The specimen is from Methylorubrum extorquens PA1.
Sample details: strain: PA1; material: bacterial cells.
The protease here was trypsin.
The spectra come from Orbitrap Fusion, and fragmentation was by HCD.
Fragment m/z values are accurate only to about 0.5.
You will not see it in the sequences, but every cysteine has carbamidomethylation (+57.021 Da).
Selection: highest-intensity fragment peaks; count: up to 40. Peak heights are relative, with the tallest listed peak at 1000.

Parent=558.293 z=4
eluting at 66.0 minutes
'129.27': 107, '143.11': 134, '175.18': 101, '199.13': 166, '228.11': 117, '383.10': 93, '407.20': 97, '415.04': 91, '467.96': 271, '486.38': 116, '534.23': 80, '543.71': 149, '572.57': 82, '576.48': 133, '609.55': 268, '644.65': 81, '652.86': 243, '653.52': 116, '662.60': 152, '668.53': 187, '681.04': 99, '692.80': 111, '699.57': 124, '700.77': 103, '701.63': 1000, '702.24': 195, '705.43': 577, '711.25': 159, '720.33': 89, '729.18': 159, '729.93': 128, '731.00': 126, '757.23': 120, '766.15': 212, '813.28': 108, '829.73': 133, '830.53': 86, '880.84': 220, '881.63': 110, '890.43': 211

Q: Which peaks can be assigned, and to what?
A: 175.18 y1 | 543.71 y9^2 | 609.55 y10^2 | 652.86 y11^2 | 701.63 y12^2 | 766.15 y13^2 | 880.84 y15^2 | 668.53 y17^3 | 711.25 y18^3 | 228.11 b2 | 702.24 b12^2 | 415.04 y7^2 or b7^2 | 705.43 y18-H2O^3 or y18-NH3^3

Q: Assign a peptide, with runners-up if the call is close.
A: VQDKTQEPSMEEILASIRR
Confidence: confident
Not ruled out: none in contention